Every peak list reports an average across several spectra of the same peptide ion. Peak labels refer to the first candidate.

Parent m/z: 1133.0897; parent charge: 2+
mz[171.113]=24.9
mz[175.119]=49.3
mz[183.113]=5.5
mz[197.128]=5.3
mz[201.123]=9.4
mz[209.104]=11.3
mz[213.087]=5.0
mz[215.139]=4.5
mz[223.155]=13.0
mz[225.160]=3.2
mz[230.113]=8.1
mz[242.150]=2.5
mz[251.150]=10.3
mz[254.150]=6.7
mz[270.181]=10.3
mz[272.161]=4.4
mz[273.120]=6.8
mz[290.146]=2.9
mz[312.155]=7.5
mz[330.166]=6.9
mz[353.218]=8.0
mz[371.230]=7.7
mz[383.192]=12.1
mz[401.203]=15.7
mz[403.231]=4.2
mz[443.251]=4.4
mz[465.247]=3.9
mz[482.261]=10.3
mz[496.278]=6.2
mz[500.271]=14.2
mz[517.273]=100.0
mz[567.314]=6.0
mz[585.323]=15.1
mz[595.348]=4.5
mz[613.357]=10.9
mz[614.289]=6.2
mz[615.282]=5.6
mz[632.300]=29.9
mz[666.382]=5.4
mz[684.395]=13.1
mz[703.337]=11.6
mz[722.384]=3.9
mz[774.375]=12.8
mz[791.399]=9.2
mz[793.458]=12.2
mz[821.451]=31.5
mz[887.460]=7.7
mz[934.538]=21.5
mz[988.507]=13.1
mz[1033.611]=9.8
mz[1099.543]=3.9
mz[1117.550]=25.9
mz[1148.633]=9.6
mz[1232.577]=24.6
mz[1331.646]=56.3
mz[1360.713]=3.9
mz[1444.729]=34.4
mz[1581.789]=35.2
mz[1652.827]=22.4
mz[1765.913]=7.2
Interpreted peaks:
* 171.113 = b2
* 175.119 = y1
* 183.113 = int VT-H2O
* 197.128 = int TL-H2O
* 201.123 = int VT
* 209.104 = int AH
* 215.139 = int TL
* 223.155 = int HI-CO
* 251.150 = int HI
* 254.150 = int AVT-H2O
* 270.181 = b3
* 272.161 = int AVT
* 273.120 = y2-NH3
* 290.146 = y2
* 312.155 = int VTE-H2O
* 330.166 = int VTE
* 353.218 = b4-H2O
* 371.230 = b4
* 401.203 = int AVTE
* 403.231 = y3
* 443.251 = int VTEL
* 465.247 = int HIVD
* 482.261 = b5-H2O
* 500.271 = b5
* 517.273 = y4
* 595.348 = b6-H2O
* 613.357 = b6
* 614.289 = y5-H2O
* 632.300 = y5
* 666.382 = b7-H2O
* 684.395 = b7
* 703.337 = y6
* 774.375 = y7
* 791.399 = y14++
* 793.458 = a8
* 821.451 = b8
* 887.460 = y8
* 934.538 = b9
* 988.507 = y9
* 1033.611 = b10
* 1099.543 = y10-H2O
* 1117.550 = y10
* 1148.633 = b11
* 1232.577 = y11
* 1331.646 = y12
* 1360.713 = b13-H2O
* 1444.729 = y13
* 1581.789 = y14
* 1652.827 = y15
* 1765.913 = y16
Proposed peptide: VAVTELAHIVDETLAAN(deam)NLDR
P(correct): 95%
Mods: deamidation on N17
Molecular formula: C97H161N27O35
Intensity explained: 92%
Protein match: Beta-ketoacyl-[acyl-carrier-protein] synthase III (fabH, P0A6R0)
Protein's organism: Escherichia coli
Order taken from the database: V1-A2

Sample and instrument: The sample analysed here came from Escherichia coli. The fragments were produced by HCD.